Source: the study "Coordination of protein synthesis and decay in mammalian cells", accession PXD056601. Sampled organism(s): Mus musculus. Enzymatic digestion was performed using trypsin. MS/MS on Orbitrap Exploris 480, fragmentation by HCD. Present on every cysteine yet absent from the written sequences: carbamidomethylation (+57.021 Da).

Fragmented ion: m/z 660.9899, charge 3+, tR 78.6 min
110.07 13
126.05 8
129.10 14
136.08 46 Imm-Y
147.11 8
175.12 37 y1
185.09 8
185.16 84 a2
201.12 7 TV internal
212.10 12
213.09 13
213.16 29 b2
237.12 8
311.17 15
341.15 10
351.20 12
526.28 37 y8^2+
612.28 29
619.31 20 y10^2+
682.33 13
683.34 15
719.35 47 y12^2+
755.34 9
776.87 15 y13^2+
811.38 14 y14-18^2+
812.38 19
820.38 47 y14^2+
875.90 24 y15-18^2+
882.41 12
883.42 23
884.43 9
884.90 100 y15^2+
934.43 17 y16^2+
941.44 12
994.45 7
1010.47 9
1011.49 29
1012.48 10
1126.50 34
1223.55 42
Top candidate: LVESDAEADTVREVYER
Confidence: 0.99
Modifications: none
Formula: C83H133N23O33
Error: +2.1 ppm
Intensity explained: 57%
Taxon: Mus musculus
Observed mass: 1979.948 Da
Residues the ladder does not order: A6-E7, A8-D9, T10-E16